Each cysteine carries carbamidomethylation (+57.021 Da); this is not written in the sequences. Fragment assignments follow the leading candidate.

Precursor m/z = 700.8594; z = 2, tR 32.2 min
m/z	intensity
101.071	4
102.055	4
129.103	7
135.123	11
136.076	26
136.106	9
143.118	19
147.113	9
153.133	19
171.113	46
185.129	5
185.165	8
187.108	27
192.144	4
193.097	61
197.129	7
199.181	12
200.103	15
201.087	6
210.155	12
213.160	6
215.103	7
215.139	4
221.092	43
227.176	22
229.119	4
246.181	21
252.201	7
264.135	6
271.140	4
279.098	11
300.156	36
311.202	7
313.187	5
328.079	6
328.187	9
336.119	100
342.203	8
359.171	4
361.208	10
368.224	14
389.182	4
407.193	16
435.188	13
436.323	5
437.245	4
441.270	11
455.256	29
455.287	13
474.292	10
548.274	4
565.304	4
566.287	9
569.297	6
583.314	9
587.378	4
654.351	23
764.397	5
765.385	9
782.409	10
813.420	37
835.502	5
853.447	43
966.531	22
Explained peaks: 153.133 = y1 +K[Label:13C(6)], 210.155 = y2 +G, 311.202 = y3 +T, 368.224 = y4 +G, 455.256 = y5 +S, 583.314 = y6 +Q, 654.351 = y7 +A, 782.409 = y8 +Q, 853.447 = y9 +A, 966.531 = y10 +I, 221.092 = b2 +GY, 336.119 = b3 +D, 435.188 = b4 +V, 548.274 = b5 +I, 135.123 = y1-H2O, 136.106 = y1-NH3, 192.144 = y2-H2O, 437.245 = y5-H2O, 565.304 = y6-H2O, 566.287 = y6-NH3, 764.397 = y8-H2O, 765.385 = y8-NH3, 193.097 = a2, 407.193 = a4, 185.129 = int. IA, 185.165 = int. VI-CO, 187.108 = int. DV-CO, 200.103 = int. AQ, 213.160 = int. VI, 215.103 = int. DV, 271.140 = int. AQA, 279.098 = int. YD, 313.187 = int. IAQ, 328.187 = int. DVI, 101.071 = immonium Q, 136.076 = immonium Y
First choice: GYDVIAQAQSGTGK[Label:13C(6)] - 99%
Mods: a heavy SILAC label on K14
Elemental formula: C53[13C]6H95N17O22
Theoretical neutral mass: 1399.7039 Da
Intensity explained: 64%
Bonds covered: 12 of 13
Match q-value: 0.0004
Precursor neutral mass: 1399.704 Da

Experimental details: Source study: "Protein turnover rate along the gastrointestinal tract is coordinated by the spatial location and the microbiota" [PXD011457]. Taxonomy: Mus musculus. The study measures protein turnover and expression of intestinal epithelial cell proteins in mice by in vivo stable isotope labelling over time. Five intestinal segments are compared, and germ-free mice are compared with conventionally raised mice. Experimental condition: treatment: germ-free. Proteolytic enzyme: trypsin. Fragmented using HCD.